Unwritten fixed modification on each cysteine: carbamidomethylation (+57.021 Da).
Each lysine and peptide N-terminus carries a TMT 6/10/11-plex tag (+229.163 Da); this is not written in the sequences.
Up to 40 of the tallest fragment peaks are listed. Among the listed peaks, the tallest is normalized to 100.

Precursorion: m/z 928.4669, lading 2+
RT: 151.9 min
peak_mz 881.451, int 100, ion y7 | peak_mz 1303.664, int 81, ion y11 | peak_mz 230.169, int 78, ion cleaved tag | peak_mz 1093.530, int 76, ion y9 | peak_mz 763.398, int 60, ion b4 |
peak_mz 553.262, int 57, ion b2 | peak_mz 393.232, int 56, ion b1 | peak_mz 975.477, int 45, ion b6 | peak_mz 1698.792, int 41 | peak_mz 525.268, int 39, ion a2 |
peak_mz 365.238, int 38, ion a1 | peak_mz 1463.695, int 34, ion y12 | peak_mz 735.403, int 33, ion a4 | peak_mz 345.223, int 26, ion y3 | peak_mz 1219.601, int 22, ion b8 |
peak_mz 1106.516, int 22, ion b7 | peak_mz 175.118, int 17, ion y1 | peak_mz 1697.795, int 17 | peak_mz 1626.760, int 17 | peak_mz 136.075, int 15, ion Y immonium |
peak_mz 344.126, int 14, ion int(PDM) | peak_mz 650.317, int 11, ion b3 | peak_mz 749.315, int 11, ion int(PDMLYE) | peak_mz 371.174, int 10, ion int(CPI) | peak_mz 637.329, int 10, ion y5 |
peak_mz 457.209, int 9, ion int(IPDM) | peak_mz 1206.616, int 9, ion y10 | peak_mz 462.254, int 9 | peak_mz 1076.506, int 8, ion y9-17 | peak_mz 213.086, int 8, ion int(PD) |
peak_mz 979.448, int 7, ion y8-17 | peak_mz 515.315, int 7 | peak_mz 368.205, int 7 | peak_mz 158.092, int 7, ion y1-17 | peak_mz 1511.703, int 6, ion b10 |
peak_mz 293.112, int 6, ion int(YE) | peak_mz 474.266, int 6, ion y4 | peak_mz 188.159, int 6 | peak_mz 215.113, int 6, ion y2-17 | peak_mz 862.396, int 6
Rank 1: YCPIPDMLYELGR [99%]
PTMs: only the fixed ones | Error: -1.0 ppm | Explained intensity: 89% | From protein: Peroxisomal bifunctional enzyme (EHHADH, A0ABI8A615) | Order taken from the database: P5-D6, L11-G12

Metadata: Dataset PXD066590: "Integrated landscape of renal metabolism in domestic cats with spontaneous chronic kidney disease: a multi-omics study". Taxon: Felis catus. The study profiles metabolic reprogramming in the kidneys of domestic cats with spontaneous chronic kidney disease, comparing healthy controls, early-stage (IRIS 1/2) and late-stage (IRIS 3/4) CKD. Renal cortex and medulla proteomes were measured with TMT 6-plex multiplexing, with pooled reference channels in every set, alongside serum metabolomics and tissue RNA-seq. Sample conditions: material: kidney cortex. Protease for the digest: trypsin. The instrument was Orbitrap Fusion Lumos.